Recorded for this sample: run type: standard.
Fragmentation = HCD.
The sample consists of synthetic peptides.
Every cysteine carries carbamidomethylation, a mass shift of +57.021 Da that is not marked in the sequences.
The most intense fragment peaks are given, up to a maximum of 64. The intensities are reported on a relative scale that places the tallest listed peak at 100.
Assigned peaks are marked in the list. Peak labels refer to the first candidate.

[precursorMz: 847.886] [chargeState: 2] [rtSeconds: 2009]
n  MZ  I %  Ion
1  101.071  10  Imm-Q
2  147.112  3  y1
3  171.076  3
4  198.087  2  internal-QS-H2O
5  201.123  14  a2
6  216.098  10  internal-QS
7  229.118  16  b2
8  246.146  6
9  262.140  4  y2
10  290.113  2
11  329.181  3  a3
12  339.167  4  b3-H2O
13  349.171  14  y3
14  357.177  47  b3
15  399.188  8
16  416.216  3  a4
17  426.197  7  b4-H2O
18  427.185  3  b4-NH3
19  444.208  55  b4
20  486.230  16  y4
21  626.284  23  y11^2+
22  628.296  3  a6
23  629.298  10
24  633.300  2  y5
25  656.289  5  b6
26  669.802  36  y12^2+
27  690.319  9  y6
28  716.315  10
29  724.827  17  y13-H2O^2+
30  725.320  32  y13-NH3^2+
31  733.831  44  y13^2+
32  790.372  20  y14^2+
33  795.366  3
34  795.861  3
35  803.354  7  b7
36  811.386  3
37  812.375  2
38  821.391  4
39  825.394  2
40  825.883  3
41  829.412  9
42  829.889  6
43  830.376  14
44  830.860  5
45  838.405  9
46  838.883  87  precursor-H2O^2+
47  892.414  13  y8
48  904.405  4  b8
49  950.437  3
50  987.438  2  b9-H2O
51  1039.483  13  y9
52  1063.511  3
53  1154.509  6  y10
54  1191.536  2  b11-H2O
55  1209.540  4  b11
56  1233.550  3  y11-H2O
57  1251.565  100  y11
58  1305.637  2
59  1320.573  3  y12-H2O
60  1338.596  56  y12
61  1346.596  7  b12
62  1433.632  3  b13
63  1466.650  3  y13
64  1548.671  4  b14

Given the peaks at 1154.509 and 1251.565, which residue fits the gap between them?
The gap equals 97.056 and corresponds to proline (P), which has a residue mass of 97.053.

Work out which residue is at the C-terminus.
Lysine (K)

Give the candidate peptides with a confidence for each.
1. DLQSPDFTTGFHSDK (prob. 99%)

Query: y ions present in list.
y1, y2, y3, y4, y5, y6, y8, y9, y10, y11, y12, y13 and y14.